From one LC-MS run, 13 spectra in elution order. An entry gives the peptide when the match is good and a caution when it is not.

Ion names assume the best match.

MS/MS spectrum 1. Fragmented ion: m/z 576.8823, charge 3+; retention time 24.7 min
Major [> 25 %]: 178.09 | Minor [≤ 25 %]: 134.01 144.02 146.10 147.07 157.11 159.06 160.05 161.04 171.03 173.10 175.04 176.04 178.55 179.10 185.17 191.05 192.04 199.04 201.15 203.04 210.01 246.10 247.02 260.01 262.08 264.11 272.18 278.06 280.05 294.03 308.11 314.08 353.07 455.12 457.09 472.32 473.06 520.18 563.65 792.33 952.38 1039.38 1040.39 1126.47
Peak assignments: none made
Call: DSESALSSC(cam)C(cam)C(cam)HC(cam)R
Match confidence: strong, 90%

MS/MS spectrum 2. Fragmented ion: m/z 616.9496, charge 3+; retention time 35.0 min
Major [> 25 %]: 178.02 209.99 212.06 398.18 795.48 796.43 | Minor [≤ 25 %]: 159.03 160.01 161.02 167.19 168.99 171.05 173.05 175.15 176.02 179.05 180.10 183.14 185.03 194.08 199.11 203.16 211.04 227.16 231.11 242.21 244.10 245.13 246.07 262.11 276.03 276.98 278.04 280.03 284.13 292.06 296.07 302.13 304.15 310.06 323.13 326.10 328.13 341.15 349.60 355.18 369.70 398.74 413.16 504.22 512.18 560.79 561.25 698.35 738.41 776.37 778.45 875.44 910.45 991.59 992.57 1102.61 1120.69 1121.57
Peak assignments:
mz,ion
175.15,y1
194.08,b3-H2O
212.06,b3
304.15,y2
323.13,b4-H2O
341.15,b4
398.18,y6^2
504.22,y4
512.18,y8^2
561.25,y9^2
698.35,y5
795.48,y6
796.43,y6+i
910.45,y7
1102.61,y9-H2O
1120.69,y9
1121.57,y9+i
Call: GGPETEASPLDPH(cam)AEER
Match confidence: weak, 55%
Other contenders: GGPETEASPLDPHAE(cam)ER, very weak, 15%; another sequence or form, very weak, 30%

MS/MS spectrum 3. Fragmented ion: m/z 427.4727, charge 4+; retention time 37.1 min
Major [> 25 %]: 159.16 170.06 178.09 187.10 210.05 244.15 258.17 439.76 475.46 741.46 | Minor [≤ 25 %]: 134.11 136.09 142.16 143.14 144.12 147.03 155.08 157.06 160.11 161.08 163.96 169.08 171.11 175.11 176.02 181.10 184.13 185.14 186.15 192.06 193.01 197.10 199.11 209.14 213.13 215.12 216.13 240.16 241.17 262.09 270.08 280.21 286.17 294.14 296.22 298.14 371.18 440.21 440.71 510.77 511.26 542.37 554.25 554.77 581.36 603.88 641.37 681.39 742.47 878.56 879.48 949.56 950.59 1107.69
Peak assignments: none made
Call: unassigned

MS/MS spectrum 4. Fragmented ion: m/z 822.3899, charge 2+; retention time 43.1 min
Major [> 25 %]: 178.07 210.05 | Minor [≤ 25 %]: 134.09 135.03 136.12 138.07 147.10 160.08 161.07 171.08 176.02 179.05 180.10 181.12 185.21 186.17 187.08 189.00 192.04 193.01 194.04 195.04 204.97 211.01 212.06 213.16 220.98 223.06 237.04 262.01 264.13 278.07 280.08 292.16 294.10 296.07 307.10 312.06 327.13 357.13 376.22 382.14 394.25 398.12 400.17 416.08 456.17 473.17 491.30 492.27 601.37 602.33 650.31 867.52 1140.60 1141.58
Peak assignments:
mz,ion
136.12,Imm-Y
185.21,a2
307.10,y2
491.30,y4
492.27,y4+i
602.33,y5-NH3
1140.60,y10
1141.58,y10+i
Call: VIYQSGETFQPSC(cam)K
Match confidence: strong, 90%

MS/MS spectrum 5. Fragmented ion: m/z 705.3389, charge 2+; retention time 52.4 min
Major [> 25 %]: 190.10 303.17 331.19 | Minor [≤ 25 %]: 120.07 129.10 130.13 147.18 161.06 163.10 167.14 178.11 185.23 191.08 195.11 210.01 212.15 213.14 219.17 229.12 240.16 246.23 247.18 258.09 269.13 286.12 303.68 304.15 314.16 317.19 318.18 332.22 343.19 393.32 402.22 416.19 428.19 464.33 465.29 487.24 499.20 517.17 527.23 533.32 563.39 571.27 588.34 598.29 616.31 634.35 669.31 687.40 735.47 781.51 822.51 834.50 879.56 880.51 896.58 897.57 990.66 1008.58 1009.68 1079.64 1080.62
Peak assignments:
mz,ion
120.07,Imm-F
129.10,y1-H2O
147.18,y1
190.10,a1
229.12,y2-NH3
246.23,y2
303.17,a2
331.19,b2
393.32,y3
402.22,b3
464.33,y4
465.29,y4+i
563.39,y5
588.34,b5
735.47,y7
822.51,y8
879.56,y9
880.51,y9+i
1008.58,y10
1079.64,y11
1080.62,y11+i
Call: (cam)-C(cam)LAEGSGDVAFVK
Match confidence: very weak, 35%
Other contenders: another sequence or form, moderate, 65%

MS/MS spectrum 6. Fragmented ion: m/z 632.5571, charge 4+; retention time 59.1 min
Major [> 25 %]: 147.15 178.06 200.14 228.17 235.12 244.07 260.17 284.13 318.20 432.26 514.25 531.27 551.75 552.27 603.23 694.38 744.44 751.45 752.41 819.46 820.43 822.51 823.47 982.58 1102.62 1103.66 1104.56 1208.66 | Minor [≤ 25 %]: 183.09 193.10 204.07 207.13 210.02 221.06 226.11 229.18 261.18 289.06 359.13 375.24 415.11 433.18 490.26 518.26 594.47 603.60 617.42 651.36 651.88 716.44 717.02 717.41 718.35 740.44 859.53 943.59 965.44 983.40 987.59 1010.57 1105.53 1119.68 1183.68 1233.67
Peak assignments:
mz,ion
147.15,y1
183.09,b2-NH3
200.14,b2
261.18,y2
318.20,y3
359.13,b7^2
432.26,y4
433.18,y4+i
514.25,y5-NH3
531.27,y5
651.36,b12^2
694.38,y6
717.02,b13^2
744.44,y20^3
751.45,y7
752.41,y7+i
819.46,y22^3
822.51,y8
823.47,y8+i
943.59,b9
965.44,y9-NH3 or y17-H2O^2
982.58,y9
983.40,y9+i
Call: AKPGEPHLIDQDMLC(cam)AGYVNGNK
Match confidence: very strong, 99%

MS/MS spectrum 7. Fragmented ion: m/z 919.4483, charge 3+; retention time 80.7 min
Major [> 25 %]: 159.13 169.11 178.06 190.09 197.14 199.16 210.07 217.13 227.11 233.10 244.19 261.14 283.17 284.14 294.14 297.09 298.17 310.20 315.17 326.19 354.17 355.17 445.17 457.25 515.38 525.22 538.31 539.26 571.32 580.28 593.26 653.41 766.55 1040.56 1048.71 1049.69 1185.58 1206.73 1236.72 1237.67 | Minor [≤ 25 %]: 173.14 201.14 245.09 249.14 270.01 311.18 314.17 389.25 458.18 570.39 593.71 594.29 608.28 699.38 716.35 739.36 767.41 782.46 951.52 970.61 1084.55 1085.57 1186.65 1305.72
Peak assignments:
mz,ion
190.09,a1
310.20,y2
315.17,b2
457.25,y3
570.39,y4
593.26,b10^2
716.35,b12^2
766.55,y6
767.41,y6+i
951.52,y8
1048.71,y9
1049.69,y9+i
1185.58,b10
1186.65,b10+i
1305.72,b22^2
Call: (cam)-C(cam)PFPSRPDNGFVNYPANPVLFYK
Match confidence: very weak, 35%
Other contenders: another sequence or form, moderate, 65%

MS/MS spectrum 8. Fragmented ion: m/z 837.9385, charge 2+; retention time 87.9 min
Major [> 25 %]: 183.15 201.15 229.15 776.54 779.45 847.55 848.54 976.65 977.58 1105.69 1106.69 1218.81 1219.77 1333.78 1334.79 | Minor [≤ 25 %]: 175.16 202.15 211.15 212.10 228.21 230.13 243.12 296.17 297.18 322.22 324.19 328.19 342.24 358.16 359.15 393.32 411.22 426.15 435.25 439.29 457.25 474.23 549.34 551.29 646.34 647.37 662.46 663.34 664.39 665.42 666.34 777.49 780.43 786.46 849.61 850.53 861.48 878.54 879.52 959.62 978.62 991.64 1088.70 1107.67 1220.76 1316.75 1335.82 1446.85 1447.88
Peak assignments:
mz,ion
201.15,a2
211.15,b2-H2O or y2-H2O
229.15,y2 or b2
324.19,y3-H2O
342.24,y3
439.29,y4-H2O
457.25,y4
959.62,y9-H2O
977.58,y9
978.62,y9+i
1218.81,b11
1219.77,b11+i
1316.75,b12-NH3
1333.78,b12
1334.79,b12+i
1446.85,y13 or b13
Call: LDKLNNQSFGTDLPL
Match confidence: moderate, 75%
Other contenders: QVLDGNSNPYDIVLK, very weak, 5%; another sequence or form, very weak, 20%

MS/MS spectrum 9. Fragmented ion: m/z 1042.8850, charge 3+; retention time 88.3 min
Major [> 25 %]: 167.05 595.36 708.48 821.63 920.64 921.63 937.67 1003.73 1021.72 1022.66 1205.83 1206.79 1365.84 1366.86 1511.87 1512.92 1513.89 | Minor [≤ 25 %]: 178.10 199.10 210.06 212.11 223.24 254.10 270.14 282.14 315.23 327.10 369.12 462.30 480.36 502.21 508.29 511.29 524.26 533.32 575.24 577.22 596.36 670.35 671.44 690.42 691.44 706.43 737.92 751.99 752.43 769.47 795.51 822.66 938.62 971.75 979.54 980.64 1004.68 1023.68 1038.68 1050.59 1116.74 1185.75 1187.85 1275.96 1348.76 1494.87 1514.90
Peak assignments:
mz,ion
462.30,y4
480.36,a4
508.29,b4
533.32,y5
595.36,b5
596.36,b5+i
670.35,y6
690.42,b6-H2O
708.48,b6
751.99,b13^2
769.47,y7
821.63,b7
822.66,b7+i
920.64,b8
921.63,b8+i
937.67,y9
938.62,y9+i
971.75,b17^2
1003.73,b9-H2O
1004.68,b9-H2O+i
1021.72,b9
1022.66,b9+i
1038.68,y10
1116.74,b10-H2O
1185.75,y11
1187.85,b11-H2O
1205.83,b11
1206.79,b11+i
1365.84,b12
1366.86,b12+i
1511.87,y14
1512.92,y14+i
Call: (cam)-LLSHSLLVTLAC(cam)HLPNDFTPAVHASLDK
Match confidence: weak, 60%
Other contenders: LLSH(cam)SLLVTLAC(cam)HLPNDFTPAVHASLDK, very weak, 15%; another sequence or form, very weak, 25%

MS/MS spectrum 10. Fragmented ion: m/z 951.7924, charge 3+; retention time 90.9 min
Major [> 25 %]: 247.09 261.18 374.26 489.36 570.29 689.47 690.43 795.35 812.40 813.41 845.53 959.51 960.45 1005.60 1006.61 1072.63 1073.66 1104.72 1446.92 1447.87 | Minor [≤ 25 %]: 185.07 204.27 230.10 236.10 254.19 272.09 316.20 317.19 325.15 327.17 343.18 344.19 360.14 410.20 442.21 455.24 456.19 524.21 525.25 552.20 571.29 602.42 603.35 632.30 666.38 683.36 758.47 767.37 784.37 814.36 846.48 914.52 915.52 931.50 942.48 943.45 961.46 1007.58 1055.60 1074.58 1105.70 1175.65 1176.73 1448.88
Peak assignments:
mz,ion
204.27,y2
261.18,y3
327.17,b3
374.26,y4
455.24,b4
489.36,y5
552.20,b5-H2O
570.29,b5
571.29,b5+i
602.42,y6
603.35,y6+i
632.30,y13^2
666.38,b6-NH3 or y14-H2O^2
683.36,b6
689.47,y7
690.43,y7+i
795.35,b7-NH3
812.40,b7
813.41,b7+i
845.53,y9
846.48,y9+i
931.50,a8
942.48,b8-NH3
943.45,b8-NH3+i
959.51,b8
960.45,b8+i
1005.60,y10
1006.61,y10+i
1055.60,b9-NH3
1072.63,b9
1104.72,y11
1105.70,y11+i
1175.65,y12
1446.92,y15
1447.87,y15+i
Call: (cam)-GPDQDIEFIYTAPSSAVC(cam)GVSLDIGGK
Match confidence: weak, 60%
Other contenders: GPD(cam)QDIEFIYTAPSSAVC(cam)GVSLDIGGK, very weak, 15%; another sequence or form, very weak, 25%

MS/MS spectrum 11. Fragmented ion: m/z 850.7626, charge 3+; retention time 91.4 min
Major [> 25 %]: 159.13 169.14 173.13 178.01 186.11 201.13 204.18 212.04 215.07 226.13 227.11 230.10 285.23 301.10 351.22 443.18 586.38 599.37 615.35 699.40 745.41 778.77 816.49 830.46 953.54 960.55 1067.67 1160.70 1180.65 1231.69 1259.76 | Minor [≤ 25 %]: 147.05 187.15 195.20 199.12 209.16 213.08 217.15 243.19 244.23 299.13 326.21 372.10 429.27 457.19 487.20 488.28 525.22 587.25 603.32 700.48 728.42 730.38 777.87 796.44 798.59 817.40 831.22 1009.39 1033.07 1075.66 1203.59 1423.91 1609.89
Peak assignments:
mz,ion
147.05,y1
159.13,Imm-W
186.11,y2-H2O
204.18,y2
226.13,b2-H2O
301.10,b3
351.22,y3
488.28,y4
599.37,y5-H2O
615.35,b6
728.42,y6-NH3
730.38,b7
745.41,y6
816.49,y7
817.40,y7+i
953.54,y8
1033.07,y17^2
1067.67,y9
1180.65,y10
1203.59,y21^2
Call: (carb)-TVGGKEDVIWELLNHAQEHFGK
Match confidence: strong, 90%

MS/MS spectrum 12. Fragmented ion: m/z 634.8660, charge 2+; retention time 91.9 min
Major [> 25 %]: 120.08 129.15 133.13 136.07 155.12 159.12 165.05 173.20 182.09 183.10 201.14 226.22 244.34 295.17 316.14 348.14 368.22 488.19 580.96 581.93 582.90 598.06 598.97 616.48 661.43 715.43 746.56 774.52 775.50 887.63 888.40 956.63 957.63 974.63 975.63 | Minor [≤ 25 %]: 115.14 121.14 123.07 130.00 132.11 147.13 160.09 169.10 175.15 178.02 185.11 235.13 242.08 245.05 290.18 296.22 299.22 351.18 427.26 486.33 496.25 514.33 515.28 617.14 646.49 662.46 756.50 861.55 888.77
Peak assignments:
mz,ion
120.08,Imm-F
136.07,Imm-Y
169.10,b2-NH3
182.09,y1
295.17,y2
299.22,b3
427.26,b4
486.33,a5
496.25,b5-H2O
514.33,b5
661.43,b6
662.46,b6+i
756.50,b7-H2O
774.52,b7
775.50,b7+i
887.63,b8
956.63,b9-H2O
957.63,b9-H2O+i
974.63,b9
975.63,b9+i
Call: KGIQSFLLSIY
Match confidence: very strong, 99%

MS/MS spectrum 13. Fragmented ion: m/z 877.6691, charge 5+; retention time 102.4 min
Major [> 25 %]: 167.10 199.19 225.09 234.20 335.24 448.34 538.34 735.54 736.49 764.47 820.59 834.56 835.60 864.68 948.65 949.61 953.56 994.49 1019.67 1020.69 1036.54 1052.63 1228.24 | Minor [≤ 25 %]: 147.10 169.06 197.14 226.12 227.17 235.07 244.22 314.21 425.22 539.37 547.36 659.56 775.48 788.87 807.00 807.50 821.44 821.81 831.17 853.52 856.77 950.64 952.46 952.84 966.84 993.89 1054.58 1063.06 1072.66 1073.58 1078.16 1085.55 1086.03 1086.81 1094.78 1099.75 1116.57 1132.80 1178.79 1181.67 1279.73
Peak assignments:
mz,ion
147.10,y1
199.19,a2
227.17,b2
234.20,y2
314.21,b3
335.24,y3
448.34,y4
538.34,b5
547.36,y5
735.54,y7
736.49,y7+i
764.47,b7
834.56,y8
864.68,b23^3
948.65,y9
949.61,y9+i
1019.67,y10
1020.69,y10+i
1132.80,y11
1178.79,y22^2
1279.73,y12
Call: LLSHSLLVTLAC(cam)HHPSDFTPAVH(cam)ASLDKFLANVSTVLTSK
Match confidence: very weak, 20%
Other contenders: LLSHSLLVTLAC(cam)H(cam)HPSDFTPAVHASLDKFLANVSTVLTSK, very weak, 20%; LLSHSLLVTLAC(cam)HH(cam)PSDFTPAVHASLDKFLANVSTVLTSK, very weak, 15%; LLSHSLLVTLAC(cam)HHPSDFTPAVHASLD(cam)KFLANVSTVLTSK, very weak, 5%; another sequence or form, weak, 40%

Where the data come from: Digest: trypsin. These are HCD spectra. MS2 resolution: low (0.5 m/z tolerance).